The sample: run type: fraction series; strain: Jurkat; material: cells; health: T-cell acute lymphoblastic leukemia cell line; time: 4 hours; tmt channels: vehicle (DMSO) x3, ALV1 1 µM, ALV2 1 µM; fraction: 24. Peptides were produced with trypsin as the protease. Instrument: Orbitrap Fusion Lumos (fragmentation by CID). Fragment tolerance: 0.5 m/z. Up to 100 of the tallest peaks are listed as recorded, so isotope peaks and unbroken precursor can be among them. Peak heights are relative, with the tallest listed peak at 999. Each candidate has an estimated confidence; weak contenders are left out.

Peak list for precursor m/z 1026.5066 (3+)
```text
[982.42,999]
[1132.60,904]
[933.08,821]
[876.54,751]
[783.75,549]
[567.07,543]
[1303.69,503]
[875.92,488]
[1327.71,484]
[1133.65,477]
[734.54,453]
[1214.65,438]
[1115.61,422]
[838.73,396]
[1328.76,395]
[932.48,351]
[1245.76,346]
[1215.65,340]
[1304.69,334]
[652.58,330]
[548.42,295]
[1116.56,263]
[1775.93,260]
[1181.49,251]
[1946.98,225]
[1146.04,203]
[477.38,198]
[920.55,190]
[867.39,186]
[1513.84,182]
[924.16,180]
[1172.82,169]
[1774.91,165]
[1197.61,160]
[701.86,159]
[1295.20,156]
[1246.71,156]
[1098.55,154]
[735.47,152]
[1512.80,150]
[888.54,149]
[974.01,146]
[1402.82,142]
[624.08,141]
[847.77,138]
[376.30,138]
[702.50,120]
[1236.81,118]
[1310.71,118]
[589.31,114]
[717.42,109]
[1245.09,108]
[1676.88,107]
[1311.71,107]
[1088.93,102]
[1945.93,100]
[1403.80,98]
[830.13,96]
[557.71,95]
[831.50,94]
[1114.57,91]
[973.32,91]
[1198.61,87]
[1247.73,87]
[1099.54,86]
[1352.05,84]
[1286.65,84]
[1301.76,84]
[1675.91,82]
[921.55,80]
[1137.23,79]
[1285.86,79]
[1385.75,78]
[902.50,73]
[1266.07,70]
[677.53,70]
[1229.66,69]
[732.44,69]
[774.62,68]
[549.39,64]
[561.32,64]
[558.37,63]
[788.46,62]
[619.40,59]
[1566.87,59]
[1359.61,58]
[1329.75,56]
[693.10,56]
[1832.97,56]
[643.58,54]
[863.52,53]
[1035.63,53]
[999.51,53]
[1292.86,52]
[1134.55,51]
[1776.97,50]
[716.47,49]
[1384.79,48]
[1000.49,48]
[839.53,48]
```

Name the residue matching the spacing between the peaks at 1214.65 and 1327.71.
The two peaks differ by 113.06; this matches leucine or isoleucine (L/I), residue mass 113.08.

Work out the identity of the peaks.
y(1) +K[TMT6plex] (376.30), y(2) +T (477.38), y(3) +A (548.42), y(4) +E (677.53), y(5) +G (734.54), y(6) +E (863.52), y(7) +G (920.55), y(8) +D (1035.63), y(9) +P (1132.60), y(9)²⁺ (567.07), y(10) +N (1246.71), y(10)²⁺ (624.08), y(11) +G (1303.69), y(11)²⁺ (652.58), y(12)²⁺ +V (701.86), y(13)²⁺ +Y (783.75), y(14)²⁺ +Q (847.77), y(15)²⁺ +G (875.92), y(16)²⁺ +L (932.48), y(17)²⁺ +V (982.42), y(19)²⁺ +NV (1088.93), y(20)²⁺ +N (1146.04), y(21)²⁺ +A (1181.49), y(22)²⁺ +Q (1245.09), b(5) (589.31), b(6) +Q (717.42), b(7) +A (788.46), b(10) +NNV (1115.61), b(11) +V (1214.65), b(12) +L (1327.71), b(14) +GQ (1512.80), b(15) +Y (1675.91), b(15)²⁺ (838.73), b(16) +V (1774.91), b(18) +GN (1945.93), b(26)²⁺ (1352.05), y(5)-H2O (716.47), y(9)-H2O (1114.57), y(10)-NH3 (1229.66), y(11)-NH3 (1286.65), y(12)-NH3 (1385.75), y(13)-H2O²⁺ (774.62), y(14)-NH3 (1676.88), b(9)-NH3 (999.51), b(10)-NH3 (1098.55), b(11)-NH3 (1197.61), b(12)-NH3 (1310.71), a(5) (561.32), b(22)²⁺ or y(21)-NH3²⁺ (1172.82), y(12) or y(25)²⁺ (1402.82), y(3) iso1 (549.39), y(5) iso1 (735.47), y(7) iso1 (921.55), b(10)-NH3 iso1 (1099.54), b(10) iso1 (1116.56), y(9) iso1 (1133.65), b(11)-NH3 iso1 (1198.61), b(11) iso1 (1215.65), y(10) iso1 (1247.73), y(11) iso1 (1304.69), b(12)-NH3 iso1 (1311.71), b(12) iso1 (1328.76)

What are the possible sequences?
C[Carbamidomethyl]ISEVQANNVVLGQYVGNPDGEGEATK[TMT6plex]
Conf.: confident

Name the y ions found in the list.
y1, y2, y3, y4, y5, y6, y7, y8, y9, y10, y11, y12, y13, y14, y15, y16, y17, y19, y20, y21 and y22.